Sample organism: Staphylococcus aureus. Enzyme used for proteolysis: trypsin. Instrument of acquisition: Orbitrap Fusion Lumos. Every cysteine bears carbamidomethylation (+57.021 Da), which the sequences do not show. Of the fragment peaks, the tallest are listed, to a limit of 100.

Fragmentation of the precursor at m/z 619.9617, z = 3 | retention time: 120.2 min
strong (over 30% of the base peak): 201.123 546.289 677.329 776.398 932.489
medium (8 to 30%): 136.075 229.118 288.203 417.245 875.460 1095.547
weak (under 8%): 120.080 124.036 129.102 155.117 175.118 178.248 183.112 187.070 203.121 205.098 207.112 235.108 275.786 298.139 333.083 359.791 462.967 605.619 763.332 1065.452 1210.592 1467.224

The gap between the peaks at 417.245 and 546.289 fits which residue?
The spacing comes out at 129.044. That corresponds to glutamate (E), residue mass 129.043.

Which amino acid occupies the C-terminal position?
Arginine, i.e. R.

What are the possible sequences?
DLSFGENYGVVMEELR, firm, 99%

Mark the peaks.
- y1, 175.118
- y2, 288.203
- y3, 417.245
- y4, 546.289
- y5, 677.329
- y6, 776.398
- y7, 875.460
- y8, 932.489
- y9, 1095.547
- b2, 229.118
- b7, 763.332
- b3-H2O, 298.139
- b10-NH3, 1065.452
- a2, 201.123
- internal-GE, 187.070
- internal-FG, 205.098
- internal-SF-CO, 207.112
- internal-SF, 235.108
- F immonium, 120.080
- Y immonium, 136.075